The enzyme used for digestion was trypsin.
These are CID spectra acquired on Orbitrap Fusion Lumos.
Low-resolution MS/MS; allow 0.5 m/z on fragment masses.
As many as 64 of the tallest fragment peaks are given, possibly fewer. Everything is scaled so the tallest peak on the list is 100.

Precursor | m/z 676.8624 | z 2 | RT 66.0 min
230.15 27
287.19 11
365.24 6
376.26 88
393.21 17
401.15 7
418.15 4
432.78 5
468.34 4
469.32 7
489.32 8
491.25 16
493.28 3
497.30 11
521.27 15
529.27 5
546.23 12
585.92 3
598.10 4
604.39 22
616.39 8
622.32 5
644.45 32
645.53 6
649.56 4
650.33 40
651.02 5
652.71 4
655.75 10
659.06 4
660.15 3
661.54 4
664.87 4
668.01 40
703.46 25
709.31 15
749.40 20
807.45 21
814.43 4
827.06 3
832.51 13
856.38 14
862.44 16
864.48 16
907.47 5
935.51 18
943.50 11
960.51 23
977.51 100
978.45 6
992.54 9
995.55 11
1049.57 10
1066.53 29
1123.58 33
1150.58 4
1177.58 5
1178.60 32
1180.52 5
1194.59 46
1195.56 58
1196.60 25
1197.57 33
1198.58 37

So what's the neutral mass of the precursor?
1351.710 Da, i.e. (m/z − 1.00728) × 2.

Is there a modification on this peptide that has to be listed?
Yes. Present: a TMT 6/10/11-plex tag on the N-terminus.

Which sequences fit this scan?
(+229.16)-GPLFYGAGGER
Certainty: secure, 99%
Could also be: n/a

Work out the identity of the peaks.
418.15 (y4), 489.32 (y5), 546.23 (y6), 709.31 (y7), 856.38 (y8), 1066.53 (y10), 287.19 (b1), 497.30 (b3), 644.45 (b4), 807.45 (b5), 864.48 (b6), 935.51 (b7), 992.54 (b8), 1049.57 (b9), 1178.60 (b10), 401.15 (y4-NH3), 529.27 (y6-NH3), 469.32 (a3), 616.39 (a4), 907.47 (a7), 1150.58 (a10), 668.01 (prec-H2O++), 645.53 (b4 isotope)